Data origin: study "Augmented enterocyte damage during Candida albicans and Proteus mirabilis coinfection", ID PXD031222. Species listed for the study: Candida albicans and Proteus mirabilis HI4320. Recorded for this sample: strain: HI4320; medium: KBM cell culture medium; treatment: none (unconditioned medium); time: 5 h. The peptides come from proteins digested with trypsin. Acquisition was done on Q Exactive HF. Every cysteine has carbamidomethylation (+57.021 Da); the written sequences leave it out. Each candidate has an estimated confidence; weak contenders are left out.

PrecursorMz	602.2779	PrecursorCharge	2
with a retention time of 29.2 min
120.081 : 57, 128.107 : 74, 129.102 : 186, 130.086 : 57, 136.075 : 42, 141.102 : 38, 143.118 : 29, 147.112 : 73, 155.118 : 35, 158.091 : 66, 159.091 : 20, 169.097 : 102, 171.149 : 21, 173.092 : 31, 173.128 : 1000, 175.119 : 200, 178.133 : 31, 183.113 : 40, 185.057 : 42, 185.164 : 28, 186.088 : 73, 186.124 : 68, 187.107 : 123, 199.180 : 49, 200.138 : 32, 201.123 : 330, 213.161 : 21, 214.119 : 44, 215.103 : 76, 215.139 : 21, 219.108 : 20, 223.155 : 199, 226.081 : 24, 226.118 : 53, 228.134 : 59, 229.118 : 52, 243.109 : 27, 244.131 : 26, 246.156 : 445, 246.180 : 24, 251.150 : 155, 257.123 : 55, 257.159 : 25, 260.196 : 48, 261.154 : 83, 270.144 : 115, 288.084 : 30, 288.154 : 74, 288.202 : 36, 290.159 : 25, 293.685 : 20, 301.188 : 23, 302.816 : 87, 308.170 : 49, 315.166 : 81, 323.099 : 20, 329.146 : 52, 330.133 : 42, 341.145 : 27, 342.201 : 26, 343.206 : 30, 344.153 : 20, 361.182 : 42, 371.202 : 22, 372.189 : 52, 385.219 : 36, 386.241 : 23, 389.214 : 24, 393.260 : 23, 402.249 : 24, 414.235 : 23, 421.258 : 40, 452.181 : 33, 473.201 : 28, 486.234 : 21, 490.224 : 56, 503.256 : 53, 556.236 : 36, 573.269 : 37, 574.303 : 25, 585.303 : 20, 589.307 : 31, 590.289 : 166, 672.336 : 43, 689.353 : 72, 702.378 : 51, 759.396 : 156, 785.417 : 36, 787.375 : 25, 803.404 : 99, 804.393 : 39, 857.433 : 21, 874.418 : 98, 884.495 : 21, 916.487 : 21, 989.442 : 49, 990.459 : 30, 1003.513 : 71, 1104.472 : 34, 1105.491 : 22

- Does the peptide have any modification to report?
  Yes. To report: deamidation on N4.

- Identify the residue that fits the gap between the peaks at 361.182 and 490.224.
  The match is glutamate (E): gap 129.042, residue mass 129.043.

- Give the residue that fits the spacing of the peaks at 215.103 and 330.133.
  Subtraction gives 115.030, which matches the residue mass of aspartate (D) (115.027).

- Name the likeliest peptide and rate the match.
  VDDN(deam)GVIEDAR (prob. 99%)

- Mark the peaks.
  175.119,y1
246.156,y2
361.182,y3
490.224,y4
702.378,y6
759.396,y7
874.418,y8
989.442,y9
1104.472,y10
215.103,b2
330.133,b3
158.091,y1-NH3
344.153,y3-NH3
473.201,y4-NH3
585.303,y5-H2O
371.202,y7-H2O++
486.234,y9-H2O++
187.107,a2
288.084,DN(deam)G internal
342.201,VIE internal

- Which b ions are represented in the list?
  b2 and b3.